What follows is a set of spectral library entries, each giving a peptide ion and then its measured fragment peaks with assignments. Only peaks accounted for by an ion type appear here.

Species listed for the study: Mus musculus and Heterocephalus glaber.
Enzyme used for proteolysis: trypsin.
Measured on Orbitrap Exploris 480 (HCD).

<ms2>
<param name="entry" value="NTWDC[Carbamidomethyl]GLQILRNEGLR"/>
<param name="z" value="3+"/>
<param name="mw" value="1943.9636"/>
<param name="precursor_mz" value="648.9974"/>
<peak_list>
<ion mz="159.091" intensity="21" annotation="imm. W"/>
<ion mz="175.120" intensity="11" annotation="y(1)"/>
<ion mz="188.103" intensity="22" annotation="a(2)"/>
<ion mz="216.098" intensity="8" annotation="b(2)"/>
<ion mz="333.086" intensity="4" annotation="internal DC[Carbamidomethyl]G"/>
<ion mz="345.223" intensity="9" annotation="y(3)"/>
<ion mz="429.251" intensity="5" annotation="y(7)^2"/>
<ion mz="485.795" intensity="5" annotation="y(8)^2"/>
<ion mz="549.825" intensity="6" annotation="y(9)^2"/>
<ion mz="606.361" intensity="10" annotation="y(10)^2"/>
<ion mz="634.879" intensity="23" annotation="y(11)^2"/>
<ion mz="706.380" intensity="5" annotation="y(12)-NH3^2"/>
<ion mz="714.892" intensity="71" annotation="y(12)^2"/>
<ion mz="763.394" intensity="5" annotation="y(13)-H2O^2"/>
<ion mz="763.892" intensity="6" annotation="y(13)-NH3^2"/>
<ion mz="772.405" intensity="100" annotation="y(13)^2"/>
<ion mz="840.475" intensity="4" annotation="y(7)-NH3"/>
<ion mz="856.940" intensity="5" annotation="y(14)-NH3^2"/>
<ion mz="865.445" intensity="70" annotation="y(14)^2"/>
</peak_list>
</ms2>
Certainty: 99%

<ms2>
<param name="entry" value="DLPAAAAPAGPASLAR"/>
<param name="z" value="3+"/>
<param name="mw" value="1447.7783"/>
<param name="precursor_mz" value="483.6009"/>
<peak_list>
<ion mz="175.119" intensity="47" annotation="y(1)"/>
<ion mz="201.124" intensity="100" annotation="a(2)"/>
<ion mz="226.119" intensity="15" annotation="internal PAG"/>
<ion mz="229.119" intensity="11" annotation="b(2)"/>
<ion mz="240.134" intensity="66" annotation="internal PAA"/>
<ion mz="307.684" intensity="62" annotation="y(6)^2"/>
<ion mz="311.172" intensity="46" annotation="internal PAAA"/>
<ion mz="359.238" intensity="11" annotation="y(3)"/>
<ion mz="382.209" intensity="79" annotation="internal PAAAA"/>
<ion mz="420.240" intensity="21" annotation="y(9)^2"/>
<ion mz="446.273" intensity="59" annotation="y(4)"/>
<ion mz="499.298" intensity="20" annotation="y(5)-H2O"/>
<ion mz="517.309" intensity="65" annotation="y(5)"/>
<ion mz="610.316" intensity="9" annotation="b(7)"/>
<ion mz="614.366" intensity="55" annotation="y(6)"/>
<ion mz="671.385" intensity="68" annotation="y(7)"/>
<ion mz="742.423" intensity="40" annotation="y(8)"/>
<ion mz="839.474" intensity="82" annotation="y(9)"/>
<ion mz="910.513" intensity="14" annotation="y(10)"/>
</peak_list>
</ms2>
Certainty: 99%

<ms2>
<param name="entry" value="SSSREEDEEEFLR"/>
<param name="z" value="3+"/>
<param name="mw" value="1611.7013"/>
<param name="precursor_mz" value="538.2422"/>
<peak_list>
<ion mz="120.081" intensity="19" annotation="imm. F"/>
<ion mz="147.077" intensity="38" annotation="a(2)"/>
<ion mz="175.072" intensity="26" annotation="b(2)"/>
<ion mz="175.120" intensity="42" annotation="y(1)"/>
<ion mz="288.203" intensity="22" annotation="y(2)"/>
<ion mz="435.271" intensity="100" annotation="y(3)"/>
<ion mz="546.304" intensity="19" annotation="y(4)-H2O"/>
<ion mz="564.318" intensity="94" annotation="y(4)"/>
<ion mz="676.292" intensity="21" annotation="b(6)"/>
<ion mz="693.356" intensity="62" annotation="y(5)"/>
<ion mz="710.825" intensity="33" annotation="y(11)-H2O^2"/>
<ion mz="711.315" intensity="19" annotation="y(11)-NH3^2"/>
<ion mz="719.827" intensity="68" annotation="y(11)^2"/>
<ion mz="754.825" intensity="18" annotation="y(12)-NH3^2"/>
<ion mz="763.347" intensity="48" annotation="y(12)^2"/>
<ion mz="791.321" intensity="82" annotation="b(7)"/>
<ion mz="822.402" intensity="26" annotation="y(6)"/>
<ion mz="920.363" intensity="49" annotation="b(8)"/>
</peak_list>
</ms2>
Certainty: 99%

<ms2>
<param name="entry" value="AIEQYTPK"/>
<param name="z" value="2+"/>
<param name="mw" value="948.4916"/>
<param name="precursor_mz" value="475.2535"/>
<peak_list>
<ion mz="129.103" intensity="10" annotation="y(1)-H2O"/>
<ion mz="136.076" intensity="9" annotation="imm. Y"/>
<ion mz="147.113" intensity="9" annotation="y(1)"/>
<ion mz="157.134" intensity="100" annotation="a(2)"/>
<ion mz="185.129" intensity="24" annotation="b(2)"/>
<ion mz="226.157" intensity="9" annotation="y(2)-H2O"/>
<ion mz="240.099" intensity="10" annotation="internal EQ-H2O"/>
<ion mz="244.165" intensity="46" annotation="y(2)"/>
<ion mz="258.108" intensity="13" annotation="internal EQ"/>
<ion mz="345.215" intensity="16" annotation="y(3)"/>
<ion mz="403.163" intensity="8" annotation="internal EQY-H2O"/>
<ion mz="421.172" intensity="8" annotation="internal EQY"/>
<ion mz="508.277" intensity="9" annotation="y(4)"/>
<ion mz="619.317" intensity="10" annotation="y(5)-NH3"/>
<ion mz="636.339" intensity="14" annotation="y(5)"/>
<ion mz="747.370" intensity="18" annotation="y(6)-H2O"/>
<ion mz="748.363" intensity="7" annotation="y(6)-NH3"/>
<ion mz="765.377" intensity="66" annotation="y(6)"/>
<ion mz="878.456" intensity="7" annotation="y(7)"/>
</peak_list>
</ms2>
Certainty: 99%